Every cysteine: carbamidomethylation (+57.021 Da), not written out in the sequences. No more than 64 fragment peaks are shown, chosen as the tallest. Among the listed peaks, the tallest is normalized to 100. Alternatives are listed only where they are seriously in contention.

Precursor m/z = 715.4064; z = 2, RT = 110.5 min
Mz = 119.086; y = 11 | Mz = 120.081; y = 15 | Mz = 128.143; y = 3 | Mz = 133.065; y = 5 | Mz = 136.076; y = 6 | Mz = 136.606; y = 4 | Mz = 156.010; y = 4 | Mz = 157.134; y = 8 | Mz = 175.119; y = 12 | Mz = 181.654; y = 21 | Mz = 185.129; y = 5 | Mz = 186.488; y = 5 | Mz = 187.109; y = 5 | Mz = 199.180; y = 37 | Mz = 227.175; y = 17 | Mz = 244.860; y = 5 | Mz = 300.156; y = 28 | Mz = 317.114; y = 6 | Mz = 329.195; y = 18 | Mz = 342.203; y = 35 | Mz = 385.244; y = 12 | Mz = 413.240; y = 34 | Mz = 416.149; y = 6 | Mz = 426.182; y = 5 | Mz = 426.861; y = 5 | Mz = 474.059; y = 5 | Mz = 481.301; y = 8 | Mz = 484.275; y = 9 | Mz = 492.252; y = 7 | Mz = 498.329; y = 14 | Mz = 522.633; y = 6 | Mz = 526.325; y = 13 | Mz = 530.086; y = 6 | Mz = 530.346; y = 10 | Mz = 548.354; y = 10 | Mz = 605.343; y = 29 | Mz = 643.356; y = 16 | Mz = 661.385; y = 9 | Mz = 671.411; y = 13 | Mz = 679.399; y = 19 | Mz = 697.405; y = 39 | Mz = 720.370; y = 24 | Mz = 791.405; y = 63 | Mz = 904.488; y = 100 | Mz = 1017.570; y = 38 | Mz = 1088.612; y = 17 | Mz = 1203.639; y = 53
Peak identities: y1 (175.119), y3 (329.195), y4 (492.252), y5 (605.343), y6 (720.370), y7 (791.405), y8 (904.488), y9 (1017.570), y10 (1088.612), y11 (1203.639), b2 (227.175), b3 (342.203), b4 (413.240), b5 (526.325), a2 (199.180), a4 (385.244), a5 (498.329), int. AI-CO (157.134), int. AI (185.129), int. LDA (300.156), Imm-Y (136.076)
ID: LLDAILADLYGPR, probability 0.99
Modifications: none | Calculated mass: 1428.7977 Da | Precursor error: +0.4 ppm | Bond coverage: 10 of 12 | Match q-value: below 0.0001 | From protein: Uncharacterized protein Rv2567 (Rv2567, P9WL97) | Residues: 136-148 | Neutral mass: 1428.798 Da

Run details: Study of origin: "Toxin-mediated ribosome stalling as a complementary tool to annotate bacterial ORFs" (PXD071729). The sample was taken from Mycobacterium tuberculosis H37Rv. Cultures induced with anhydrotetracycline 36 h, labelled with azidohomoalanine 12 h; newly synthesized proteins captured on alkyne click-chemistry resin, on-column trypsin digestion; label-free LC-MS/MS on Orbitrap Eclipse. Digestion: trypsin. Spectra were acquired on Orbitrap Eclipse.